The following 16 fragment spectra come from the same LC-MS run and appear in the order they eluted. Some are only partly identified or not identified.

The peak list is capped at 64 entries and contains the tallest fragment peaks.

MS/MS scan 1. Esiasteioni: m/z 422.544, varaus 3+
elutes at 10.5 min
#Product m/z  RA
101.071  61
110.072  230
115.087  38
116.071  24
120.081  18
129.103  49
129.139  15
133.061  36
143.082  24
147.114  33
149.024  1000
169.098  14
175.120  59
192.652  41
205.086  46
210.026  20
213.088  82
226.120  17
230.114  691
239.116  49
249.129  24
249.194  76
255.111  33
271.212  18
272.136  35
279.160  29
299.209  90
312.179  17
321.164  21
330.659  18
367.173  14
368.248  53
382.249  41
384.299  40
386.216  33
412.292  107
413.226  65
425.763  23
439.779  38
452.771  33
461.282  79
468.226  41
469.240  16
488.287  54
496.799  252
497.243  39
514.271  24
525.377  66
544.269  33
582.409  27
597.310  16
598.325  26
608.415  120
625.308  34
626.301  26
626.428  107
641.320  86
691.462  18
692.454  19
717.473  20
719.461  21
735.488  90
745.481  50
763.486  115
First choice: DRPQQPMTHR
ID confidence: 0.90
Calculated mass: 1264.6095 Da; Order not fixed by the main ion series: D1-R2, P3-Q4
Assignments: 110.07 is H immonium; 641.32 is y5; 413.23 is y3; 101.07 is Q immonium; 175.12 is y1; 497.24 is b4; 272.14 is b2; 625.31 is b5; 255.11 is b2-NH3; 544.27 is y4; 249.13 is b4++; 321.16 is y5++; 312.18 is y2; 597.31 is a5

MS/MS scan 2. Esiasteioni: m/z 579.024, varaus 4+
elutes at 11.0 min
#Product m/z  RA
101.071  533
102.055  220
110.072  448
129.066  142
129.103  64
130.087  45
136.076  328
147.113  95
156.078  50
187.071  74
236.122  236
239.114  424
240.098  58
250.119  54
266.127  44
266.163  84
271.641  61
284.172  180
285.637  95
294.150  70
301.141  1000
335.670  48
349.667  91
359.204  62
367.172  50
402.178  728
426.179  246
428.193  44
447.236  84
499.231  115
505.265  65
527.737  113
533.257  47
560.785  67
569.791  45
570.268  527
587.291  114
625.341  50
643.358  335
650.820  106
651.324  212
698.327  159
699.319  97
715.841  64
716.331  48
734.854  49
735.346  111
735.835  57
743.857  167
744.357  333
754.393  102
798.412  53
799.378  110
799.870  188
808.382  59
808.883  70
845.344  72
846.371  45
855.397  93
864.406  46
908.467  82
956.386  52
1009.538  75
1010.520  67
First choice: THYPAQQGEYQ(+0.98)THQPVYHK
ID confidence: 0.95
Calculated mass: 2312.0610 Da; Order not fixed by the main ion series: T1-H2, T12-Q14, P15-V16
Assignments: 402.18 is b3; 101.07 is Q immonium; 570.27 is b5; 110.07 is H immonium; 239.11 is b2; 643.36 is y5; 744.36 is y12++; 136.08 is Y immonium; 102.06 is E immonium; 651.32 is y10++; 799.87 is y13-NH3++; 284.17 is y2; 698.33 is b6; 499.23 is b4; 735.35 is y12-H2O++; 799.38 is y13-H2O++; 754.39 is y6-NH3; 285.64 is b5++; 147.11 is y1; 349.67 is b6++; 266.16 is y2-H2O; 447.24 is y3; 187.07 is int. GE; 808.88 is y13++ M+1; 560.79 is y9-H2O++; 505.27 is y8++; 715.84 is y11++; 129.10 is y1-H2O; 808.38 is y13++; 735.84 is y12-NH3++; 250.12 is b4++; 367.17 is int. THQ; 130.09 is y1-NH3; 569.79 is y9++; 266.13 is int. HQ

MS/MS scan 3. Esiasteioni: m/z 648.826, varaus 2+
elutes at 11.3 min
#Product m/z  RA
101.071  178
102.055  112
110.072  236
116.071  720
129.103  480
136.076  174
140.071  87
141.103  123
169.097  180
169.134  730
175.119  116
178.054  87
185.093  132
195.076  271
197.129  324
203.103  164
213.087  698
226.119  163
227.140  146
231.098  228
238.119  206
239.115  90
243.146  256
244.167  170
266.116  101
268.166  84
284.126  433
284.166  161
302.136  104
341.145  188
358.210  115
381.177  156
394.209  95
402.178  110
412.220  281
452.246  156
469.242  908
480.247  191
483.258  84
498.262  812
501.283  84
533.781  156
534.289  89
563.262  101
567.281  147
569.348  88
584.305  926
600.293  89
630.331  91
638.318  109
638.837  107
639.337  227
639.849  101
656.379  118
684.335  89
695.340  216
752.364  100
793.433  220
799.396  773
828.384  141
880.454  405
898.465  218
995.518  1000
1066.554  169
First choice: ETAPVSQPENKP
ID confidence: 0.99
Calculated mass: 1295.6357 Da; Order not fixed by the main ion series: E1-T2, S6-Q7, P8-E9
Assignments: 995.52 is y9; 584.31 is y5; 469.24 is y4-H2O; 498.26 is b5; 799.40 is y7; 169.13 is int. PV-CO; 116.07 is y1; 213.09 is b2-H2O; 284.13 is b3-H2O; 880.45 is y8-H2O; 197.13 is int. PV; 412.22 is int. PVSQ; 243.15 is int. NK; 231.10 is b2; 898.47 is y8; 695.34 is b7-H2O; 480.25 is b5-H2O; 341.15 is int. PEN; 169.10 is int. AP; 101.07 is Q immonium; 244.17 is y2; 1066.55 is y10; 203.10 is a2; 226.12 is int. QP; 381.18 is b4-H2O; 533.78 is y10++; 567.28 is b6-H2O; 227.14 is y2-NH3; 141.10 is int. AP-CO; 358.21 is y3; 102.06 is a1; 638.32 is int. PVSQPE; 302.14 is b3; 268.17 is int. APV

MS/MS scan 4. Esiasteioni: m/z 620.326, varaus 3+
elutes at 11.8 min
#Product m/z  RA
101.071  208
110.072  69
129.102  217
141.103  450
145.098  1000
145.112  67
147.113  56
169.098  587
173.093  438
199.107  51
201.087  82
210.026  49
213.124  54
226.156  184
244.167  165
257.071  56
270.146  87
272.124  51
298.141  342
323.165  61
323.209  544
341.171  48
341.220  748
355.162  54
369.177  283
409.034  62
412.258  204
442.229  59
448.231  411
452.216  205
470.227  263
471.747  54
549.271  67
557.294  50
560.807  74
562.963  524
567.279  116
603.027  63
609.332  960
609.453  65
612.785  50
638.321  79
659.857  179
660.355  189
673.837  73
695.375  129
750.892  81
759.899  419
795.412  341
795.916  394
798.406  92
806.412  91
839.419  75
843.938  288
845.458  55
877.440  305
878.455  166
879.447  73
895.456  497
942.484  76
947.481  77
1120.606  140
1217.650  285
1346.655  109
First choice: TAPAEATPPKPGEAEAPPK
ID confidence: 0.99
Calculated mass: 1857.9472 Da; Order not fixed by the main ion series: T1-A2, P9-K10, G12-E15
Assignments: 145.10 is a2; 609.33 is y12++; 341.22 is y3; 169.10 is int. AP; 323.21 is y3-H2O; 562.96 is y17+++; 895.46 is y9; 141.10 is int. AP-CO; 173.09 is b2; 759.90 is y15++; 448.23 is y9++; 795.92 is y16++ M+1; 298.14 is int. PAE; 795.41 is y16++; 877.44 is y9-H2O; 843.94 is y17++; 1217.65 is y12; 369.18 is int. APAE; 470.23 is b5; 129.10 is y1-H2O; 452.22 is b5-H2O; 412.26 is y4; 660.36 is y13++ M+1; 226.16 is y2-H2O; 659.86 is y13++; 244.17 is y2; 1120.61 is y11; 695.38 is y14++; 567.28 is int. PAEATP; 798.41 is y8; 270.15 is b3; 201.09 is int. AE; 750.89 is y15-H2O++; 947.48 is b10-NH3; 560.81 is y11++; 442.23 is a5; 147.11 is y1; 355.16 is int. PGEA; 199.11 is int. TP; 272.12 is int. AEA

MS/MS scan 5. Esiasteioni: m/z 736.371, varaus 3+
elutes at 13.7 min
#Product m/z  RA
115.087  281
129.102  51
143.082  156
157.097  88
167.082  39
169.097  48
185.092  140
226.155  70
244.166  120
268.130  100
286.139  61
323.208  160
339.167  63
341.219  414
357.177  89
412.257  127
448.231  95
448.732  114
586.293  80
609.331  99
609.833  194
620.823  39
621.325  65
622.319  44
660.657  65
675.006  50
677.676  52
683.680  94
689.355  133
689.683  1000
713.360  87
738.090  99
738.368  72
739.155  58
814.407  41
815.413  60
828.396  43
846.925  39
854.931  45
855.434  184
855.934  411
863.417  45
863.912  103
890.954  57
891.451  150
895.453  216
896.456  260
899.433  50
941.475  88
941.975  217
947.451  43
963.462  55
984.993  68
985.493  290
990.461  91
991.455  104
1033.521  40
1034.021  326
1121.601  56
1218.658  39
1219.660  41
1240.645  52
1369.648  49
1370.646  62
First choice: AAPSTAPAEATPPKPGEAEAPPK and a sodium ion in place of a proton (+21.982 Da), position not fixed by the fragments
ID confidence: 0.40
Other possibilities: none of these [0.60]
Assignments: 341.22 is y3; 115.09 is a2; 895.45 is y9; 323.21 is y3-H2O; 143.08 is b2; 412.26 is y4; 244.17 is y2; 268.13 is int. PST-H2O; 609.33 is y12++; 448.23 is y9++; 990.46 is b11; 357.18 is int. APST; 226.16 is y2-H2O; 286.14 is int. PST; 129.10 is y1-H2O; 854.93 is y17++

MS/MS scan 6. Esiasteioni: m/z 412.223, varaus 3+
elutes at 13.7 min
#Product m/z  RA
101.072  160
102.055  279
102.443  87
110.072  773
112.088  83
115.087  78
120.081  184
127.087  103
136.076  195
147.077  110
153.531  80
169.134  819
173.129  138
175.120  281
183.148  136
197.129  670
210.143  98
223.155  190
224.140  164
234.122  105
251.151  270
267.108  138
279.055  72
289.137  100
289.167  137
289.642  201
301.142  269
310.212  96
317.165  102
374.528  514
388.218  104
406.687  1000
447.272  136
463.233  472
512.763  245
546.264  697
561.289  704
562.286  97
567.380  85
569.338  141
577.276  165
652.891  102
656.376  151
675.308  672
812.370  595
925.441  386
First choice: IPVLHEGAENR
ID confidence: 0.99
Calculated mass: 1233.6466 Da; Order not fixed by the main ion series: G7-E9
Assignments: 406.69 is y7++; 169.13 is int. PV-CO; 110.07 is H immonium; 561.29 is y10++; 546.26 is y5; 675.31 is y6; 197.13 is int. PV; 812.37 is y7; 374.53 is y10+++; 463.23 is y8++; 925.44 is y8; 175.12 is y1; 102.06 is E immonium; 251.15 is int. LH; 512.76 is y9++; 223.16 is int. LH-CO; 267.11 is int. HE; 289.17 is y2; 183.15 is a2; 447.27 is int. PVLH; 310.21 is b3; 112.09 is R-NH3 immonium

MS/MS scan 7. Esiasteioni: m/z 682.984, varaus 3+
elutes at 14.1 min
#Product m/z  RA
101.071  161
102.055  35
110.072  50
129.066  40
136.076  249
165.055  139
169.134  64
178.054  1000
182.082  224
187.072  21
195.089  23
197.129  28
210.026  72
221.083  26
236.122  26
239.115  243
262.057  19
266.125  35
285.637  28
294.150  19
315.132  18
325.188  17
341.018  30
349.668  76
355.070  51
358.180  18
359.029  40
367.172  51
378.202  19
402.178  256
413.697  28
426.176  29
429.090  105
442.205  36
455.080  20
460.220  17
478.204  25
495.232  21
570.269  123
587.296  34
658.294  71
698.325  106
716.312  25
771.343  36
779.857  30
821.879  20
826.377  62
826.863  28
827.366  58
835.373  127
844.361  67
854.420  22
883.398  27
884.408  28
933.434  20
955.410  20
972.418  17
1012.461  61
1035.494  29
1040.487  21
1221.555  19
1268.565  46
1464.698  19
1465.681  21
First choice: THYPAQQGEYQTHQPVY
ID confidence: 0.99
Calculated mass: 2045.9232 Da; Order not fixed by the main ion series: T1-H2, P4-A5, Y10-H13, P15-V16
Assignments: 402.18 is b3; 136.08 is Y immonium; 239.12 is b2; 182.08 is y1; 101.07 is Q immonium; 835.37 is b14++; 570.27 is b5; 698.33 is b6; 349.67 is b6++; 169.13 is int. PV-CO; 826.38 is b7; 1012.46 is b9; 367.17 is int. QTH; 110.07 is H immonium; 771.34 is b13++; 442.21 is b8++; 102.06 is E immonium; 266.13 is int. HQ; 1035.49 is y8; 285.64 is b5++; 197.13 is int. PV; 884.41 is b8 M+1; 413.70 is b7++; 826.86 is b14-NH3++; 883.40 is b8; 854.42 is y7-H2O; 495.23 is int. QTHQ; 187.07 is int. GE; 933.43 is b16++; 378.20 is y3; 1221.56 is y10; 315.13 is int. QGE; 325.19 is int. QPV; 460.22 is int. YPAQ

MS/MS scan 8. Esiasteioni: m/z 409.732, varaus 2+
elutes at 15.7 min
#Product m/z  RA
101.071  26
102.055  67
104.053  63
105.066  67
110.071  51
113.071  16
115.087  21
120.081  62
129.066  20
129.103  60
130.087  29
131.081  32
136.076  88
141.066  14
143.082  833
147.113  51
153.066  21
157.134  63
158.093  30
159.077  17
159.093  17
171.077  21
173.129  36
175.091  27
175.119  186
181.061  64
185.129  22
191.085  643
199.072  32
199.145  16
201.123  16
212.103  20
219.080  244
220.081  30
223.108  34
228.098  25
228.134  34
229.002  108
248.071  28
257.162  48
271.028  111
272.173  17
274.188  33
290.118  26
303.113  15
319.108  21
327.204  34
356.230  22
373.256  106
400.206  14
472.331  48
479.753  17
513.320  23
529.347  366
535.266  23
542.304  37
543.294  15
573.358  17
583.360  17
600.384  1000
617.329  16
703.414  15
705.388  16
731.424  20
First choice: SMAGVVVR
ID confidence: 0.99
Calculated mass: 817.4480 Da; Order not fixed by the main ion series: G4-V5
Assignments: 600.38 is y6; 191.09 is a2; 529.35 is y5; 219.08 is b2; 175.12 is y1; 373.26 is y3; 104.05 is M immonium; 257.16 is y2-NH3; 228.13 is int. AGV; 327.20 is int. AGVV; 274.19 is y2; 158.09 is y1-NH3; 290.12 is b3; 101.07 is int. AG-CO; 356.23 is y3-NH3; 731.42 is y7; 129.07 is int. AG; 583.36 is y6-NH3; 199.15 is int. VV

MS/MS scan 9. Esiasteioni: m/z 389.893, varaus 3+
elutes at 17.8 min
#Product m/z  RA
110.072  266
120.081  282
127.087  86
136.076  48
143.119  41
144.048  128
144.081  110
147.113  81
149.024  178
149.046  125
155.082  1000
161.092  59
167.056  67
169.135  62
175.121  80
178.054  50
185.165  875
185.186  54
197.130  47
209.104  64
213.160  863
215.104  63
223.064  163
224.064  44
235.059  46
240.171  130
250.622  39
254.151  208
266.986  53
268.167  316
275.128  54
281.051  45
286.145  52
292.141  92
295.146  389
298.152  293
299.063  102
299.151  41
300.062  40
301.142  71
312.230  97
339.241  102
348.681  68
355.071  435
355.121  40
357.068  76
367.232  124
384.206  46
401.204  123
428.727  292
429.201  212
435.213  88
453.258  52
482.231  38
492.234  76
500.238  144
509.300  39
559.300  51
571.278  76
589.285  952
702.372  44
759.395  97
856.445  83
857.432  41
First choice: VLVPGIPGHHAA
ID confidence: 0.99
Calculated mass: 1166.6560 Da; Order not fixed by the main ion series: V1-L2
Assignments: 155.08 is int. PG; 589.29 is y6; 185.17 is a2; 213.16 is b2; 295.15 is y6++; 268.17 is int. PGI; 298.15 is y3; 428.73 is y9++; 110.07 is H immonium; 429.20 is int. PGHH; 254.15 is int. VPG; 500.24 is int. PGHHA; 759.40 is y8; 312.23 is b3; 292.14 is int. PGH; 435.21 is y4; 127.09 is int. PG-CO; 856.45 is y9; 492.23 is y5; 209.10 is int. HA; 169.14 is int. VP-CO; 161.09 is y2; 275.13 is int. HH; 559.30 is int. PGIPGH; 197.13 is int. VP; 702.37 is y7

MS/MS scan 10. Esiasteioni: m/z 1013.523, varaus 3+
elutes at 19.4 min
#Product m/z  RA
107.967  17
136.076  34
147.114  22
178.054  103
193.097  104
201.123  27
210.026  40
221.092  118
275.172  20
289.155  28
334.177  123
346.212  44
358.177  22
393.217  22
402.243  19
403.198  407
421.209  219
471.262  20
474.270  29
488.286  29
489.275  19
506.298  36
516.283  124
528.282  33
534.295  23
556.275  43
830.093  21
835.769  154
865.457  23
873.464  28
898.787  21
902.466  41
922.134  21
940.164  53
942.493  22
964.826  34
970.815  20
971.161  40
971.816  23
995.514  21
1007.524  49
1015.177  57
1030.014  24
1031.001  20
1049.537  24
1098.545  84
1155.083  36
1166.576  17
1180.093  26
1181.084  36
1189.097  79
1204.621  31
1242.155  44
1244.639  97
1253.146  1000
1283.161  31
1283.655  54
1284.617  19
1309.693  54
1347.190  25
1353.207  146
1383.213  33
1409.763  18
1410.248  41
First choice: GYISIPVIHEQNVTRPAAQPSFHQAQK with a sodium ion in place of a proton (+21.982 Da); the site is not settled
ID confidence: 0.90
Assignments: 1253.15 is y22++; 403.20 is b4-H2O; 421.21 is b4; 1353.21 is y24++; 516.28 is b5-H2O; 334.18 is b3; 221.09 is b2; 193.10 is a2; 1244.64 is y22-NH3++; 1098.55 is y19++; 1283.66 is b23++ M+1; 1309.69 is y23++; 940.16 is y25+++; 1007.52 is precursor-H2O+++; 346.21 is y3; 506.30 is a5; 1155.08 is y20++; 136.08 is Y immonium; 1283.16 is b23++; 1204.62 is y21++; 474.27 is y4; 201.12 is int. IS; 1347.19 is b24++; 1030.01 is y18++; 534.30 is b5; 865.46 is b15++; 942.49 is y8; 147.11 is y1; 393.22 is a4; 275.17 is y2; 1409.76 is y25++

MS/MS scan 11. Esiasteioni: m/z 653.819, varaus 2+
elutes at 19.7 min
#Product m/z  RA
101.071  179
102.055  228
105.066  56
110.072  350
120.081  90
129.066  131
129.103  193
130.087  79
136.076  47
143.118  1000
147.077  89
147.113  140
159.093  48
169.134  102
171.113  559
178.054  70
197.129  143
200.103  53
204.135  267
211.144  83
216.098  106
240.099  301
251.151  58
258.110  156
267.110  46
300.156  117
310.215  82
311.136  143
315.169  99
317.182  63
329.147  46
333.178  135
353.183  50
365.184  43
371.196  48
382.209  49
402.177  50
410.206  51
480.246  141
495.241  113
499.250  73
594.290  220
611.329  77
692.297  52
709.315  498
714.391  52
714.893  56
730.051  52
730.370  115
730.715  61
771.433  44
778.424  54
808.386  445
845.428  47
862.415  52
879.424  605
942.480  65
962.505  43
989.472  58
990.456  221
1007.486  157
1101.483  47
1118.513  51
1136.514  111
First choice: GLEQAVDNFEGK
ID confidence: 0.99
Calculated mass: 1305.6201 Da; Order not fixed by the main ion series: G1-L2
Assignments: 143.12 is a2; 879.42 is y8; 171.11 is b2; 709.32 is y6; 808.39 is y7; 240.10 is int. EQ-H2O; 204.14 is y2; 102.06 is E immonium; 990.46 is y9-NH3; 594.29 is y5; 129.10 is y1-H2O; 101.07 is Q immonium; 1007.49 is y9; 258.11 is int. EQ; 311.14 is int. EQA-H2O; 480.25 is y4; 147.11 is y1; 333.18 is y3; 300.16 is b3; 495.24 is y9-H2O++; 315.17 is y3-H2O; 120.08 is F immonium; 130.09 is y1-NH3; 499.25 is b5; 989.47 is y9-H2O; 200.10 is int. QA; 692.30 is y6-NH3; 410.21 is b4-H2O; 1118.51 is y10-H2O; 353.18 is int. LEQ-H2O; 371.20 is int. LEQ; 329.15 is int. EQA

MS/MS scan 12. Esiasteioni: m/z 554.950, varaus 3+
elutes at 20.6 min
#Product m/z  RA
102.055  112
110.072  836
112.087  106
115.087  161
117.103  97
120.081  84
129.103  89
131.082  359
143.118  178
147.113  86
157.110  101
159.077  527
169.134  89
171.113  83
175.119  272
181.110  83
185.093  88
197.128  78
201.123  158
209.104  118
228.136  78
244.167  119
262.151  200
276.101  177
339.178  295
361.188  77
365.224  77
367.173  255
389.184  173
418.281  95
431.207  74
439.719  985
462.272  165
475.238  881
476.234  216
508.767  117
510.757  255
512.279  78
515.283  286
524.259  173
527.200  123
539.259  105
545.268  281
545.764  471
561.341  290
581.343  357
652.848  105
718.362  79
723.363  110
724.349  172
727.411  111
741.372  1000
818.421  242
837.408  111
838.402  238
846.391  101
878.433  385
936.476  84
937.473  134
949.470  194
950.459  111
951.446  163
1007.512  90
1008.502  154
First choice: VQGLEQAVDN(+0.98)FEGKK
ID confidence: 0.75
Other possibilities: none of these [0.25]
Assignments: 838.40 is y7; 1008.50 is y9; 937.47 is y8; 102.06 is E immonium; 723.36 is y6; 129.10 is y1-H2O; 147.11 is y1; 120.08 is F immonium; 718.36 is y13++; 228.14 is b2

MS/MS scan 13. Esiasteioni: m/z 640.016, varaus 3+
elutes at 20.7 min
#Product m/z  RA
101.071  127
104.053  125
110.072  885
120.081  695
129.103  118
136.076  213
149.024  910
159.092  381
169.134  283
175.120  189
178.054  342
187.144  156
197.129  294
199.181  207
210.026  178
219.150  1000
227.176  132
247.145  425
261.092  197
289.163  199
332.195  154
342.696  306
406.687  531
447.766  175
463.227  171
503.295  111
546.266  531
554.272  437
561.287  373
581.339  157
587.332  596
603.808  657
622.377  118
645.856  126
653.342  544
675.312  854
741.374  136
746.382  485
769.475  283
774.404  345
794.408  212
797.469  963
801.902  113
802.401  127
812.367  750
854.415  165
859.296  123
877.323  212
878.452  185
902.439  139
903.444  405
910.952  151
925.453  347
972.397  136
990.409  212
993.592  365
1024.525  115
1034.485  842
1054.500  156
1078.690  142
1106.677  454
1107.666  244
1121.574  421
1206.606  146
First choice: RPGYIPIPVLHEGAENR
ID confidence: 0.99
Calculated mass: 1917.0221 Da; Order not fixed by the main ion series: R1-I5, G13-E15
Assignments: 797.47 is b7; 110.07 is H immonium; 675.31 is y6; 812.37 is y7; 587.33 is b5; 406.69 is y7++; 546.27 is y5; 1106.68 is b10; 1121.57 is y10; 561.29 is y10++; 993.59 is b9; 925.45 is y8; 342.70 is b6++; 197.13 is int. PV; 169.13 is int. PV-CO; 769.48 is a7; 136.08 is Y immonium; 289.16 is y2; 175.12 is y1; 447.77 is b8++; 463.23 is y8++; 622.38 is b11++; 1024.53 is y9

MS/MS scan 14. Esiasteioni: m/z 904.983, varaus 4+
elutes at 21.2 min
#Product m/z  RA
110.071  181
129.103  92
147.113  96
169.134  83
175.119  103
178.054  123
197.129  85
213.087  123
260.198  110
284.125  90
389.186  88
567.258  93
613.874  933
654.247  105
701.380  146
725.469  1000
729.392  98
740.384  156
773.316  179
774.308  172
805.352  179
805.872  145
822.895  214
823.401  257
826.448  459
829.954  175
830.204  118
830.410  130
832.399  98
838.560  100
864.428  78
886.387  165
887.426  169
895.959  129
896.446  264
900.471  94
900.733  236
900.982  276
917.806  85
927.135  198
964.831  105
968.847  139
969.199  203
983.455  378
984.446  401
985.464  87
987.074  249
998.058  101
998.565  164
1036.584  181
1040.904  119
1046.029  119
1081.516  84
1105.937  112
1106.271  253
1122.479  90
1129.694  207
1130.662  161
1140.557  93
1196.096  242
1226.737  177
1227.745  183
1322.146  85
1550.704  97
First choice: ETAPVSQPENKPESKPGPVGPELPPGHIPIQVIR plus a sodium ion in place of a proton (+21.982 Da), site not determined
ID confidence: 0.40
Other possibilities: none of these [0.60]
Assignments: 725.47 is y6; 613.87 is y11++; 900.98 is precursor-NH3++++ M+1; 823.40 is b15++ M+1; 1106.27 is y31+++ M+1; 987.07 is y19++; 1196.10 is b23++; 900.73 is precursor-NH3++++; 822.90 is b15++; 1129.69 is y10; 927.14 is b27+++; 1227.75 is y11 M+1; 110.07 is H immonium; 1226.74 is y11; 968.85 is y27+++; 213.09 is b2-H2O; 1105.94 is y31+++; 964.83 is b28+++; 175.12 is y1; 838.56 is y7; 900.47 is precursor-H2O++++; 284.13 is b3-H2O

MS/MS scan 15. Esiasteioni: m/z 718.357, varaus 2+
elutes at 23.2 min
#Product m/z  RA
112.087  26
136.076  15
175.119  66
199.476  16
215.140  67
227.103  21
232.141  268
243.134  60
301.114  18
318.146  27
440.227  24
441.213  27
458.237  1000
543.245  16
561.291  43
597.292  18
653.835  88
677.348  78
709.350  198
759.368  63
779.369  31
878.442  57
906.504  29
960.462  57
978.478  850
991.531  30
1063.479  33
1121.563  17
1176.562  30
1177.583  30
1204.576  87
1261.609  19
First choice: ELLALDSVDPEGR plus a sodium ion in place of a proton (+21.982 Da), site not determined
ID confidence: 0.90
Assignments: 458.24 is y4; 978.48 is b9; 232.14 is y2; 709.35 is precursor-H2O++; 653.84 is y12++; 1204.58 is b11; 677.35 is b6; 215.14 is a2; 175.12 is y1; 759.37 is y7; 243.13 is b2; 960.46 is b9-H2O; 1063.48 is y10-NH3; 1176.56 is y11-NH3; 441.21 is y4-NH3; 112.09 is R-NH3 immonium; 440.23 is y4-H2O; 227.10 is int. PE; 597.29 is y11++

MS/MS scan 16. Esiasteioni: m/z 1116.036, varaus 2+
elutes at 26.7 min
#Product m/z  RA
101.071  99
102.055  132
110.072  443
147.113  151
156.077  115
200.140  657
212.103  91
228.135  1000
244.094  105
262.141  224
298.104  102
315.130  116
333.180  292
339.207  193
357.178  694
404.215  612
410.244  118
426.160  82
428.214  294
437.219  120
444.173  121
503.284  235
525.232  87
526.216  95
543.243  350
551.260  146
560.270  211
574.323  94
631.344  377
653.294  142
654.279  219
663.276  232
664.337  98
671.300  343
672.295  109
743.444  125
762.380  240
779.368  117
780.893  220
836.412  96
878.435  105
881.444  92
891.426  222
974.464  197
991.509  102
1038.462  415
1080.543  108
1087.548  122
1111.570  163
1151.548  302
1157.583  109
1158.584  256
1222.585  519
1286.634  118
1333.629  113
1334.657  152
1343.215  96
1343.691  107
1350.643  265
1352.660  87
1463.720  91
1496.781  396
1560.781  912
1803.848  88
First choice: NLEADQPLQAIM(+15.99)EMGAVAADK
ID confidence: 0.99
Calculated mass: 2230.0610 Da; Order not fixed by the main ion series: N1-L2
Assignments: 228.14 is b2; 1560.78 is y15; 357.18 is b3; 200.14 is a2; 404.22 is y4; 1222.59 is y12; 1038.46 is y10; 1496.78 is y15-CH4SO; 631.34 is y7; 543.24 is b5; 671.30 is b6; 1151.55 is y11; 428.21 is b4; 333.18 is y3; 1350.64 is y13; 1158.58 is y12-CH4SO; 762.38 is y8; 503.28 is y5; 262.14 is y2; 891.43 is y9; 780.89 is y15++; 654.28 is b6-NH3; 974.46 is y10-CH4SO; 147.11 is y1; 653.29 is b6-H2O; 102.06 is E immonium; 1087.55 is y11-CH4SO; 444.17 is int. EADQ; 410.24 is int. PLQA; 315.13 is int. ADQ; 1080.54 is b10; 244.09 is int. DQ; 101.07 is Q immonium; 836.41 is y16-NH3++; 526.22 is b5-NH3; 574.32 is y6; 881.44 is b8; 1463.72 is y14; 525.23 is b5-H2O

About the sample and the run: Sample: Homo sapiens. Enzymatic digestion was performed using trypsin. Instrument = Q Exactive; fragmentation = HCD.